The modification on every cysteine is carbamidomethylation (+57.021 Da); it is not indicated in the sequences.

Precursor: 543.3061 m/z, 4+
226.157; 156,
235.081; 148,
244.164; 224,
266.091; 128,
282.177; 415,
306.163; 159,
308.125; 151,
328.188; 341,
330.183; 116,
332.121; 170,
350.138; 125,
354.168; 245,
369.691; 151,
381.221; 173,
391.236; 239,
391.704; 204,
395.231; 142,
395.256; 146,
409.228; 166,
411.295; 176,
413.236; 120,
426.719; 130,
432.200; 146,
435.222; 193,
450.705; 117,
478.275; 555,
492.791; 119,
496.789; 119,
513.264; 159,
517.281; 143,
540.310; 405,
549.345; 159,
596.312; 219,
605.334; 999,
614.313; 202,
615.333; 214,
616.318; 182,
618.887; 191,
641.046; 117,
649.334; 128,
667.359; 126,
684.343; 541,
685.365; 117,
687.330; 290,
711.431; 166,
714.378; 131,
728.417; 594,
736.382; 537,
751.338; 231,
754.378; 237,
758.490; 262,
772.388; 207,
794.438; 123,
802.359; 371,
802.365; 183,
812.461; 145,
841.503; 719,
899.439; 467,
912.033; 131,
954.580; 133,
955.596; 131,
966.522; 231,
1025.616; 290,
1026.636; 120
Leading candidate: YSPGKTETAPIALILHPHPK (high, 90%)
Mods: none
Precursor mass error: +0.3 ppm
Bonds covered: 9 of 19
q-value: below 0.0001
Precursor neutral mass: 2169.195 Da
Fragment annotation:
m/z 244.164: y2+
m/z 381.221: y3+
m/z 478.275: y4+
m/z 615.333: y5+
m/z 728.417: y6+
m/z 841.503: y7+
m/z 954.580: y8+
m/z 1025.616: y9+
m/z 912.033: y17++
m/z 616.318: b6-H2O+
m/z 411.295: IALI internal
m/z 513.264: PGKTE internal
m/z 614.313: PGKTET internal

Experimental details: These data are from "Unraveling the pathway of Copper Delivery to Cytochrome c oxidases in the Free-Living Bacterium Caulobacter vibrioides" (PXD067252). The sample was prepared from Caulobacter vibrioides NA1000. Sample details: strain: NA1000; material: whole cells. Proteins were cut into peptides with trypsin. Which instrument? timsTOF Pro.